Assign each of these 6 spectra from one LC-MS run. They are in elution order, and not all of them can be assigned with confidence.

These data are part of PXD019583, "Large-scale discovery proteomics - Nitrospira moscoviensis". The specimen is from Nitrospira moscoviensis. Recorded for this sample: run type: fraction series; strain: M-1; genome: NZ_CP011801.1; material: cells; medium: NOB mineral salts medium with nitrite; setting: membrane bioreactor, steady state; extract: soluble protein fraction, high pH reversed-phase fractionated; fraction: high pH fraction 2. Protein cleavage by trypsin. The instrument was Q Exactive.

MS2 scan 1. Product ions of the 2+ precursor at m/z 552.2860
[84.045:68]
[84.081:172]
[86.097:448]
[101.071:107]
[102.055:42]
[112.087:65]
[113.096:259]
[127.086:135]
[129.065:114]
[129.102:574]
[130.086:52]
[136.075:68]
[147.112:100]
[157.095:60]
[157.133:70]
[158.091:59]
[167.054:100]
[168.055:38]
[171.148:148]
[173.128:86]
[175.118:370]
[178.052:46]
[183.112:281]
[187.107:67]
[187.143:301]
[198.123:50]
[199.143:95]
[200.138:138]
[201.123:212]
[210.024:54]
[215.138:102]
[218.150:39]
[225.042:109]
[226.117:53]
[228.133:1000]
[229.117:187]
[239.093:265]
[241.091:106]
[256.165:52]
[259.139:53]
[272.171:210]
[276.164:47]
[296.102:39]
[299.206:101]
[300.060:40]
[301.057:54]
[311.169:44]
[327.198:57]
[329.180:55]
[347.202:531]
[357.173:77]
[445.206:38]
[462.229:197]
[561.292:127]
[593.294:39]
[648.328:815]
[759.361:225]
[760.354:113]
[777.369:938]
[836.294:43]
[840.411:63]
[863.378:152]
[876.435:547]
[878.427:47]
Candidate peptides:
- AGVVESVDATR - 99%
Peaks accounted for: 84.045 (immonium E-H2O) | 101.071 (a2) | 102.055 (immonium E) | 112.087 (immonium R-NH3) | 129.065 (b2) | 129.102 (int. GV-CO) | 157.095 (int. GV) | 158.091 (y1-NH3) | 171.148 (int. VV-CO) | 175.118 (y1) | 187.107 (int. SV) | 199.143 (int. VV) | 200.138 (a3) | 201.123 (int. VE-CO) | 228.133 (b3) | 229.117 (int. VE) | 256.165 (int. GVV) | 259.139 (y2-NH3) | 276.164 (y2) | 299.206 (a4) | 327.198 (b4) | 347.202 (y3) | 445.206 (y4-NH3) | 462.229 (y4) | 561.292 (y5) | 648.328 (y6) | 759.361 (y7-H2O) | 777.369 (y7) | 876.435 (y8)

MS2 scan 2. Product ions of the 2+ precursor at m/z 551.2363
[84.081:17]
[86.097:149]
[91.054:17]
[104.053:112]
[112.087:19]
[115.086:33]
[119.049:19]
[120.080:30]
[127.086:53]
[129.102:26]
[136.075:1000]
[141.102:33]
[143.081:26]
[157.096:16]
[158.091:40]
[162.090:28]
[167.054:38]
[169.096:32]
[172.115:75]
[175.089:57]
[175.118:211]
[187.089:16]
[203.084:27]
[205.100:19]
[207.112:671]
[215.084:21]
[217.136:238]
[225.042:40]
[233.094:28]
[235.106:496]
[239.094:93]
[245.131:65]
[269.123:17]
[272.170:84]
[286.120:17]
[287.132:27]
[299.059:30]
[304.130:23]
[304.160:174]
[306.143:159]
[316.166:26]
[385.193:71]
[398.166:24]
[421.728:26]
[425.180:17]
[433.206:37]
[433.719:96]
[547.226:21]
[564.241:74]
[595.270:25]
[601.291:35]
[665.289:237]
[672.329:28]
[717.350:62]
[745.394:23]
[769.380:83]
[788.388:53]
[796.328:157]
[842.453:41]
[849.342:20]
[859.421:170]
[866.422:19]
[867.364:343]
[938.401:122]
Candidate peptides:
- YAAMTMEER - 99%
Peaks accounted for: 104.053 (immonium M) | 112.087 (immonium R-NH3) | 115.086 (int. AA-CO) | 136.075 (immonium Y) | 143.081 (int. AA) | 158.091 (y1-NH3) | 175.089 (int. AM-CO) | 175.118 (y1) | 203.084 (int. AM) | 205.100 (int. MT-CO) | 207.112 (a2) | 215.084 (int. MT-H2O) | 233.094 (int. MT) | 235.106 (b2) | 286.120 (int. AMT-H2O) | 287.132 (y2-NH3) | 304.130 (int. AMT) | 304.160 (y2) | 306.143 (b3) | 425.180 (y7-H2O++) | 433.206 (y3) | 564.241 (y4) | 665.289 (y5) | 796.328 (y6) | 867.364 (y7) | 938.401 (y8)

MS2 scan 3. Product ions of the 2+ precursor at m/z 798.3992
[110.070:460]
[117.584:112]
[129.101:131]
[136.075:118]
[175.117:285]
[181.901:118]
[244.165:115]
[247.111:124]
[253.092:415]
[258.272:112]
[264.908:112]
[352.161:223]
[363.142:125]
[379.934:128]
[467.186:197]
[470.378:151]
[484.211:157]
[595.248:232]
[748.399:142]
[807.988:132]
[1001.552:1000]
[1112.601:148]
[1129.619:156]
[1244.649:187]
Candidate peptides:
- VDHDQPLSSEVLTR - 90%
Peaks accounted for: 110.070 (immonium H) | 175.117 (y1) | 253.092 (int. DH) | 352.161 (b3) | 467.186 (b4) | 595.248 (b5) | 1001.552 (y9) | 1112.601 (y10-NH3) | 1129.619 (y10) | 1244.649 (y11)

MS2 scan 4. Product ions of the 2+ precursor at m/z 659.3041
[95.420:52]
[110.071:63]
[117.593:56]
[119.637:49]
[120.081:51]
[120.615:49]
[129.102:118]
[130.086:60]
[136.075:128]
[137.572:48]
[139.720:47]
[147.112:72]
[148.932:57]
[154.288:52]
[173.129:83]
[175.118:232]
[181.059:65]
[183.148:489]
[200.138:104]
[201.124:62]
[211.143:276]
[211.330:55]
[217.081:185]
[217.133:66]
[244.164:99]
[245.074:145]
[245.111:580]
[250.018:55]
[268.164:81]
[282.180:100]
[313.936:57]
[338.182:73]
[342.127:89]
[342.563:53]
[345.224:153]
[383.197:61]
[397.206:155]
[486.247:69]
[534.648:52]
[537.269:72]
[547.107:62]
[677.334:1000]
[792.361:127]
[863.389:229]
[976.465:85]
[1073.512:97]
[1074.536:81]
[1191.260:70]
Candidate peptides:
- DEPLADPNQYR - 99%
Peaks accounted for: 136.075 (immonium Y) | 175.118 (y1) | 217.081 (a2) | 245.074 (b2) | 282.180 (int. PLA) | 338.182 (y2) | 342.127 (b3) | 397.206 (int. PLAD) | 537.269 (y9++) | 677.334 (y5) | 792.361 (y6) | 863.389 (y7)

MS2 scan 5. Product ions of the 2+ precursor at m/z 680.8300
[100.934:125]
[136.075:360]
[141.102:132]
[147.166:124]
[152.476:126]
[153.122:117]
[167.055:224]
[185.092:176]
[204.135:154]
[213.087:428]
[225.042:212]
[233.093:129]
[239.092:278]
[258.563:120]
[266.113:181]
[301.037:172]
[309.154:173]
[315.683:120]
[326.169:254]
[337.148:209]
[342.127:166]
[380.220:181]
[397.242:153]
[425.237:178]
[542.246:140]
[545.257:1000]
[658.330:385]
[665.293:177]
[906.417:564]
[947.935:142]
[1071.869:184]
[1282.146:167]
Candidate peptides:
- YDPDLVIPDEGK - 90%
Peaks accounted for: 136.075 (immonium Y) | 204.135 (y2) | 326.169 (int. PDL) | 342.127 (int. PDE) | 425.237 (int. PDLV) | 545.257 (y5) | 658.330 (y6)

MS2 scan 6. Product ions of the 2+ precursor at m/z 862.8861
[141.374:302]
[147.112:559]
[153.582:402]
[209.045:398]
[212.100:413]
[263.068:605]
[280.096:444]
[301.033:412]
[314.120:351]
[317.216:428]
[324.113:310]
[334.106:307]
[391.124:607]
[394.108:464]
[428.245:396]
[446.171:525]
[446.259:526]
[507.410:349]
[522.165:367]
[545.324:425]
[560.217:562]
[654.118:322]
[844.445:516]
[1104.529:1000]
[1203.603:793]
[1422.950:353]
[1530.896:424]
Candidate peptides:
- GAM[Oxidation]DMVTDDEVVEGIK - 80%
- GAMDM[Oxidation]VTDDEVVEGIK - 5%
Peaks accounted for for the first candidate: 147.112 (y1) | 212.100 (b3-CH4SO) | 263.068 (int. M[Oxidation]D) | 317.216 (y3) | 334.106 (int. AM[Oxidation]D) | 391.124 (b4) | 394.108 (int. M[Oxidation]DM) | 428.245 (y4-H2O) | 446.259 (y4) | 522.165 (b5) | 545.324 (y5) | 1104.529 (y10) | 1203.603 (y11)